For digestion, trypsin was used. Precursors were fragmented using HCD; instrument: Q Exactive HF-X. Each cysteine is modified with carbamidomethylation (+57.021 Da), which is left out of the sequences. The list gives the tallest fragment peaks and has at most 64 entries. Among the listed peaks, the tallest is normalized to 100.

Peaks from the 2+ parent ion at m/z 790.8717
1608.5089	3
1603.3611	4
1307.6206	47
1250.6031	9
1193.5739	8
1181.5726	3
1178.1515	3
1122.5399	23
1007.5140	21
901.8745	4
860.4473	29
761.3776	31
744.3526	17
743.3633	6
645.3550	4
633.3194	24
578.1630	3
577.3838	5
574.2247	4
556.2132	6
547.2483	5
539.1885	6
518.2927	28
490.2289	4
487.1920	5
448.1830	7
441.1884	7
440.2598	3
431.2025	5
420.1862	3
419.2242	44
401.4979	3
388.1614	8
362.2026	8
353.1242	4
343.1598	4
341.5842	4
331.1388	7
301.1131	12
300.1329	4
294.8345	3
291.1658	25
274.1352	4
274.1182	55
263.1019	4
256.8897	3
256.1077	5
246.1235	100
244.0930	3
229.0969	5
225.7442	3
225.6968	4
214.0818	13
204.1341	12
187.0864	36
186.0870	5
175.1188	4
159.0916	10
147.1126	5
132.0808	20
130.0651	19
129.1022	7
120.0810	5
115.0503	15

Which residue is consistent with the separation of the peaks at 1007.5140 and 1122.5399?
Gap: 115.0259 | Match: aspartate (D) | Residue mass: 115.0269

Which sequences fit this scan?
SWGGADFVQDVGASGK [99%]

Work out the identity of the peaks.
147.1126: y1; 204.1341: y2; 291.1658: y3; 362.2026: y4; 419.2242: y5; 518.2927: y6; 633.3194: y7; 761.3776: y8; 860.4473: y9; 1007.5140: y10; 1122.5399: y11; 1193.5739: y12; 1250.6031: y13; 1307.6206: y14; 274.1182: b2; 331.1388: b3; 388.1614: b4; 574.2247: b6; 129.1022: y1-H2O; 743.3633: y8-H2O; 744.3526: y8-NH3; 256.1077: b2-H2O; 441.1884: b5-H2O; 556.2132: b6-H2O; 246.1235: a2; 115.0503: GG internal; 186.0870: GGA internal; 244.0930: QD internal; 263.1019: DF internal; 301.1131: GGAD internal; 343.1598: VQD internal; 490.2289: DFVQ internal; 120.0810: Imm-F; 159.0916: Imm-W

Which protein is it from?
RNA helicase (A0A0F7SUQ9), residues 103 to 118.

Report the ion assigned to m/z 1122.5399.
The peak at m/z 1122.5399 is the ion y11, which here means the last 11 residues (DFVQDVGASGK), charge 1+.